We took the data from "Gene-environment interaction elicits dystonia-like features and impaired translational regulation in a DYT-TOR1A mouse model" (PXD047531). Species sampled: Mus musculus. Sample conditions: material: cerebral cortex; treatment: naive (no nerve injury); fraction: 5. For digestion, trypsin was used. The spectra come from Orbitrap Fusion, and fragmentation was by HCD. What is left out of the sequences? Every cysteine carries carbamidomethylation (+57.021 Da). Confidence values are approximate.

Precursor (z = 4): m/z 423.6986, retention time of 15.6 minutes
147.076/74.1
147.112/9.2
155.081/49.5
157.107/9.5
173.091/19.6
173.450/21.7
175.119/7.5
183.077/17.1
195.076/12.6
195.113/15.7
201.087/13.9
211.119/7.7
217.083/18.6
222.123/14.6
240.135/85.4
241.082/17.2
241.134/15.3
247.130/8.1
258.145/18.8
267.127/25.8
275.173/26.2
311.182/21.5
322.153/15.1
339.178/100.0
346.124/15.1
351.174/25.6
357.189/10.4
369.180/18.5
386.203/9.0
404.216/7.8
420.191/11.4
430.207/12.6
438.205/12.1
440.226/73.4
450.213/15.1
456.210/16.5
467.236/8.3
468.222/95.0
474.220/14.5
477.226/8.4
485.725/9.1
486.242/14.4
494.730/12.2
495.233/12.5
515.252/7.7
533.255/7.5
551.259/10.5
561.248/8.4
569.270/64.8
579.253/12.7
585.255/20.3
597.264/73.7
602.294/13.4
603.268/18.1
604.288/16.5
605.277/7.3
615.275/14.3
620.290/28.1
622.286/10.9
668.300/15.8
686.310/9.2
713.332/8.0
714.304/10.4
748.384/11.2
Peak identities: 339.178 -> b3-H2O, 468.222 -> b4-H2O, 147.076 -> y1, 597.264 -> b5-H2O, 620.290 -> y5, 275.173 -> y2, 173.091 -> a2, 258.145 -> y2-NH3, 217.083 -> int SE, 603.268 -> y5-NH3, 183.077 -> b2-H2O, 668.300 -> y11²⁺, 346.124 -> int SEE, 474.220 -> int EEKS, 615.275 -> b5, 201.087 -> b2, 430.207 -> y7-H2O²⁺, 495.233 -> y8-H2O²⁺ 13C, 494.730 -> y8-H2O²⁺, 748.384 -> y6, 357.189 -> b3, 686.310 -> b6, 386.203 -> y3-H2O, 404.216 -> y3, 515.252 -> y4-H2O, 533.255 -> y4
Candidates, best first:
1. EAREEAEEKSEEKQ [0.99]
Modified residues: none | Monoisotopic mass: 1690.7646 Da | Error: +0.4 ppm | Cleavages seen: 10 of 13 | Precursor neutral mass: 1690.765 Da | Residues the ladder does not order: E1-A2